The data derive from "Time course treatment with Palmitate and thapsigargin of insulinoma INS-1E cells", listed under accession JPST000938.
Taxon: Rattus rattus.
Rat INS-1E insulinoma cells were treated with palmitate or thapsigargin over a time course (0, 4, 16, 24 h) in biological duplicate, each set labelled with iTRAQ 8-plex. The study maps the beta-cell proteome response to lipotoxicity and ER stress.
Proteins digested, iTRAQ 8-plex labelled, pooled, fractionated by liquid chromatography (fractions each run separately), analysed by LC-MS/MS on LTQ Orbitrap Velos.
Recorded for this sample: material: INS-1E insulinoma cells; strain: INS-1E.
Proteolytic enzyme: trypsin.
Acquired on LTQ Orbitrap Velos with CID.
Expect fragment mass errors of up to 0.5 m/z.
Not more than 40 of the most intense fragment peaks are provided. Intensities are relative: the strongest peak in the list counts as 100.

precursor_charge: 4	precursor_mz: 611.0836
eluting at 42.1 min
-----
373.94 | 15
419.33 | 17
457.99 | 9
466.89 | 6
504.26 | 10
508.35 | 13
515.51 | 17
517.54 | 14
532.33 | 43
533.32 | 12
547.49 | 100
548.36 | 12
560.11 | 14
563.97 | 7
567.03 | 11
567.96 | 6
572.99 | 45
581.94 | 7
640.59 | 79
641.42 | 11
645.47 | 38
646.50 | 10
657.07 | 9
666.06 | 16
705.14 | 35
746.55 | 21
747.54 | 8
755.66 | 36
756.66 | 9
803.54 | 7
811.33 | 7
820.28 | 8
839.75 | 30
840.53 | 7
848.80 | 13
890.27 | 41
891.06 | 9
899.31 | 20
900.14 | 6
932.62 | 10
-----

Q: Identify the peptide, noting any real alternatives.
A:
- (itraq8)-NLLTGETEADPEM(ox)IK(itraq8)R (99%)

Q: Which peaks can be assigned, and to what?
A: y8++ at 640.59; y9++ at 705.14; y10++ at 755.66; y11++ at 820.28; y12++ at 848.80; y13++ at 899.31; b1 at 419.33; b2 at 532.33; b3 at 645.47; b4 at 746.55; b5 at 803.54; b6 at 932.62; b6++ at 466.89; b8++ at 581.94; b8-H2O++ at 572.99; b10-H2O++ at 666.06; y10+++ or a2 at 504.26; b2 M+1 at 533.32; b3 M+1 at 646.50; b4 M+1 at 747.54

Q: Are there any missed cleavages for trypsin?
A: 1, C-terminal to K15.